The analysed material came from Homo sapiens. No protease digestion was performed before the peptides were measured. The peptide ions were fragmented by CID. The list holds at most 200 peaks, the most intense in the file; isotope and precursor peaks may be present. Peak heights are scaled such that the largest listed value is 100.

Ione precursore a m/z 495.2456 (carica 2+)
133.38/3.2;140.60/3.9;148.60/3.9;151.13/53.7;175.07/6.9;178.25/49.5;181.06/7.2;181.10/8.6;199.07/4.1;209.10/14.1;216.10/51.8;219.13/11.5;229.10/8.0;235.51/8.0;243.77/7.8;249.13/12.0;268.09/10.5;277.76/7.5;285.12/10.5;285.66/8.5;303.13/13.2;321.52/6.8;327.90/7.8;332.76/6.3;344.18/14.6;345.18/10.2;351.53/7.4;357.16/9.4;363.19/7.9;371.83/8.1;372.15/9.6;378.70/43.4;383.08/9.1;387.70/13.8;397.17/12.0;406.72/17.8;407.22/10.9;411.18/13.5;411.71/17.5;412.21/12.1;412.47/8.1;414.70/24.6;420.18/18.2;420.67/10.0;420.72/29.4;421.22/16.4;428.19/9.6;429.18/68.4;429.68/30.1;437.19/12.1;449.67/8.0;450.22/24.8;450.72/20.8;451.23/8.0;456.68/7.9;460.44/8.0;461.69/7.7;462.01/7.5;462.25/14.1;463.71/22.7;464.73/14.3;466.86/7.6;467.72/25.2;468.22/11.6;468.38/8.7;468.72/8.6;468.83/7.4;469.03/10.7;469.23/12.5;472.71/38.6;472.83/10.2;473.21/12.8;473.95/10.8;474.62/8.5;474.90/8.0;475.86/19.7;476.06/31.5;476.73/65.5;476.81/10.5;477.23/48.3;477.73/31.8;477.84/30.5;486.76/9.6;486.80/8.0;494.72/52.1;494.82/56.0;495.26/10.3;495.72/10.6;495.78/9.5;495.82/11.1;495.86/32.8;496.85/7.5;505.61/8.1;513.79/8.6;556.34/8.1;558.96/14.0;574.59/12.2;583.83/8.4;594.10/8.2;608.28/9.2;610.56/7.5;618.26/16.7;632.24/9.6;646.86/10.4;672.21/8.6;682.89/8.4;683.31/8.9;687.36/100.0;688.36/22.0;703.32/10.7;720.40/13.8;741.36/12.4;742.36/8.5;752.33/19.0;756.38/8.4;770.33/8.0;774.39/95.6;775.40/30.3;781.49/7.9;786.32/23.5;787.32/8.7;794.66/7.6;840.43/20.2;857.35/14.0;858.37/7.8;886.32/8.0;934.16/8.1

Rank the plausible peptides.
  SQSPQGRVM, firm, 99%

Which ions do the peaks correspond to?
687.36 (y6), 774.39 (y7), 216.10 (b2), 378.70 (y7-H2O++), 775.40 (y7 isotope), 420.72 (b8++), 688.36 (y6 isotope), 840.43 (b8), 411.71 (b8-H2O++), 421.22 (b8++ isotope), 344.18 (y6++), 462.25 (y4), 387.70 (y7++), 303.13 (b3), 741.36 (b7), 412.21 (b8-NH3++), 249.13 (y2), 285.12 (b3-H2O), 742.36 (b7 isotope), 756.38 (y7-H2O), 199.07 (b2-NH3)

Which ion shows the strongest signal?
m/z 687.36, ion y6, the last 6 residues (PQGRVM), charge 1+.

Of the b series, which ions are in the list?
b2, b3, b7 and b8.

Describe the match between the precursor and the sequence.
Theoretical m/z 495.2453; mass error +0.6 ppm.

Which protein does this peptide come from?
Poly(rC)-binding protein 1 (PCBP1, Q15365), residues 171 to 179.